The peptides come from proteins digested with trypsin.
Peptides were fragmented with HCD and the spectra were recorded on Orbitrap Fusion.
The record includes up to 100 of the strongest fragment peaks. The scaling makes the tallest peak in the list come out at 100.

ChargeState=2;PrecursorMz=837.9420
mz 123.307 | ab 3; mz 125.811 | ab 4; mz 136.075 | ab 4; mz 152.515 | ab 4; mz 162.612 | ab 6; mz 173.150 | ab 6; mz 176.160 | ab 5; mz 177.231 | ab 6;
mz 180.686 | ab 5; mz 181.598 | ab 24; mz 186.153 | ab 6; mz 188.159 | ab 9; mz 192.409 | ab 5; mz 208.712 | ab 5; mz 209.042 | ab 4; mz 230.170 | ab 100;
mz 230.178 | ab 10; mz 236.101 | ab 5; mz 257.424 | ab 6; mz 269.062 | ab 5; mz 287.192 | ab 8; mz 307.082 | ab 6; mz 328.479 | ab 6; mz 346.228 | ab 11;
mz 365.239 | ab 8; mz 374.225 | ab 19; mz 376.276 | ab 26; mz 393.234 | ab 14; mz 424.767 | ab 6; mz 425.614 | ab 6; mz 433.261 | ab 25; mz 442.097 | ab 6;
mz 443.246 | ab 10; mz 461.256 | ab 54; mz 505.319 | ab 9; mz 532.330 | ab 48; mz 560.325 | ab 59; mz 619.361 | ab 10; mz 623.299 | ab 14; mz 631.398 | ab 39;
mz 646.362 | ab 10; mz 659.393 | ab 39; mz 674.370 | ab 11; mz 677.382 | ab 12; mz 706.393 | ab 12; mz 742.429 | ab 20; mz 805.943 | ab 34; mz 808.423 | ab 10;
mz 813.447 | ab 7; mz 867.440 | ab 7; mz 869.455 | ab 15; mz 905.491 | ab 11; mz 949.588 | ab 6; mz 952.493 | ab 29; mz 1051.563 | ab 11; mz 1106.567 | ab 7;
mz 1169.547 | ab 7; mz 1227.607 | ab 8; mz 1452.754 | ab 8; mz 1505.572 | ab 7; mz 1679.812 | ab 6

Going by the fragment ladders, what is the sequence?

A neutral mass of 1673.869 Da follows from the precursor at m/z 837.9420 with charge 2+.

y ions in order from the C-terminus, measured from water plus a proton (19.018):
y1 376.276: +357.258 = K(+229.16)
y2 505.319: +129.043 = E
y3 619.361: +114.042 = N
y4 706.393: +87.032 = S
y5 869.455: +163.062 = Y
Subtract the last y ion from the whole peptide (MH+): 805.42 = a gap (residues unknown)

b ladder from the N-terminus, baseline proton = 1.007:
b1 287.192: +286.185 = G with the terminal +229.16
b2 374.225: +87.033 = S
b3 461.256: +87.031 = S
b4 560.325: +99.069 = V
b5 659.393: +99.068 = V

Joining the ladders at b 659.393 and y 869.455: 147.04 = M(+15.99)

The matching sequence is (+229.16)-GSSVVM(+15.99)YSNEK(+229.16), which has a calculated mass of 1673.870 Da.

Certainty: very strong, 99%
Marked peaks:
- y1, 376.276
- y2, 505.319
- y3, 619.361
- y4, 706.393
- y5, 869.455
- b1, 287.192
- b2, 374.225
- b3, 461.256
- b4, 560.325
- b5, 659.393
- y6-64, 952.493
- y7-64, 1051.563
- b3-18, 443.246
- b6-64, 742.429
- b7-64, 905.491
- b9-64, 1106.567
- a2, 346.228
- a3, 433.261
- a4, 532.330
- a5, 631.398
- parent-64(2+), 805.943
- imm Y, 136.075
- whole tag, 230.170